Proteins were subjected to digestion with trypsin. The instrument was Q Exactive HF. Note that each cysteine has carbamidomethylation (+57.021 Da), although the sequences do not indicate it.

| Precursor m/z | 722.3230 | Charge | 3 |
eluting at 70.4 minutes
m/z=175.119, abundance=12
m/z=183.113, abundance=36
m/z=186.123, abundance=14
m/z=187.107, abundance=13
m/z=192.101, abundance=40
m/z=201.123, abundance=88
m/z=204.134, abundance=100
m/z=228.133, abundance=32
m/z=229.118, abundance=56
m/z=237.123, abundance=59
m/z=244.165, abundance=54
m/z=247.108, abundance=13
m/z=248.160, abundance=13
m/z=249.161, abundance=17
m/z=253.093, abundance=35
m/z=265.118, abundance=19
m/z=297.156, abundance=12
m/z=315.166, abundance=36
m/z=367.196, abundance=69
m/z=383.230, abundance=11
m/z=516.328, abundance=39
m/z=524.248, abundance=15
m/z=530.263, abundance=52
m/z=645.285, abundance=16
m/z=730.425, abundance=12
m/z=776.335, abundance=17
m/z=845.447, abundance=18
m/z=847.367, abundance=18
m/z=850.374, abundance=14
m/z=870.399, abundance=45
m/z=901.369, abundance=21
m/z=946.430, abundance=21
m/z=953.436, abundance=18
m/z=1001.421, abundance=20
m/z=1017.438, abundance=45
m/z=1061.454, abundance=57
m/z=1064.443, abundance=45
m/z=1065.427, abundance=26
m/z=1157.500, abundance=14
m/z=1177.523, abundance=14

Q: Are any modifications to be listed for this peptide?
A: No modification to report.

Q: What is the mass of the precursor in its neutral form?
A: The value is 2163.947 Da, the product of (m/z − 1.00728) and 3.

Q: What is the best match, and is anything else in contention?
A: VETGHQDTVHDVAMDYYGK [0.99]

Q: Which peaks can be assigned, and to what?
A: 186.12 y2-H2O | 187.11 y2-NH3 | 201.12 a2 | 204.13 y2 | 229.12 b2 | 253.09 internal HD | 367.20 y3 | 524.25 b5 | 530.26 y4 | 645.29 y5 | 776.34 y6 | 847.37 y7 | 850.37 b8-H2O | 946.43 y8 | 1001.42 b18-NH3++ | 1061.45 y9